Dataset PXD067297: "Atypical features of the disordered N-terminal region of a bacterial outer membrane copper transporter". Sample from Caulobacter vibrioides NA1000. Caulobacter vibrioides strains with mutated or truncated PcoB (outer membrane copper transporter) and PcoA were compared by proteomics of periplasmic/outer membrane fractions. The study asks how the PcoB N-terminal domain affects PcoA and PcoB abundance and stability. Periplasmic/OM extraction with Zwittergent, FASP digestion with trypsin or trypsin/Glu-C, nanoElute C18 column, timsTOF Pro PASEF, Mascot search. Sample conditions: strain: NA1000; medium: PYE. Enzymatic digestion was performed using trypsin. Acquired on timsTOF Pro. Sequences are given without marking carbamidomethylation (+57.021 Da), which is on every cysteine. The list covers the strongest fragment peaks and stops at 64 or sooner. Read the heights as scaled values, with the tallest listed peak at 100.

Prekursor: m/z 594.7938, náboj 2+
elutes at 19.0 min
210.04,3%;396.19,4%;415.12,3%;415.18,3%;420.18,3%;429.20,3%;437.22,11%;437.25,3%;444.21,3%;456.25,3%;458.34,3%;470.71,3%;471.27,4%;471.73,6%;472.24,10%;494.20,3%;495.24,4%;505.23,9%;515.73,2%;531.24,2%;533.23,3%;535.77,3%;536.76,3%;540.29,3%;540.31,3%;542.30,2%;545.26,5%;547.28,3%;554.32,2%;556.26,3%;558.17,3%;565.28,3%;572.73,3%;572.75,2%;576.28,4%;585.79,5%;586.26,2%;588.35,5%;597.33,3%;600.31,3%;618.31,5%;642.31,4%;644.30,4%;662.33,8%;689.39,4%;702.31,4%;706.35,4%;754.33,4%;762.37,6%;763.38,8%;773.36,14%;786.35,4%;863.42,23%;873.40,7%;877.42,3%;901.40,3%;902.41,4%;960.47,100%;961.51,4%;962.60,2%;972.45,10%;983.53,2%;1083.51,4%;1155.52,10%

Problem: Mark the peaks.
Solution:
ion	m/z
y5	505.23
y6 +L	618.31
y8 +GS	762.37
y9 +T	863.42
y10 +P	960.47
y11^2+ +E	545.26
y6-H2O	600.31
y10-H2O^2+	471.73
y10-NH3^2+	472.24
prec-H2O^2+	585.79

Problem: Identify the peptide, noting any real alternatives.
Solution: VEPTGSLADSGR [0.99]

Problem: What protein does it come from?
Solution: Acyl-CoA thioesterase II (CCNA_01877, A0A0H3C8E4), residues 174 to 185.

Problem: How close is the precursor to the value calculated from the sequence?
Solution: The theoretical m/z is 594.7964, which gives an error of -4.4 ppm.

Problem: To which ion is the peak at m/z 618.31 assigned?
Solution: It is y6 at m/z 618.31: the last 6 residues (LADSGR), charge 1+.

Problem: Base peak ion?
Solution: It is y10 at m/z 960.47: the last 10 residues (PTGSLADSGR), charge 1+.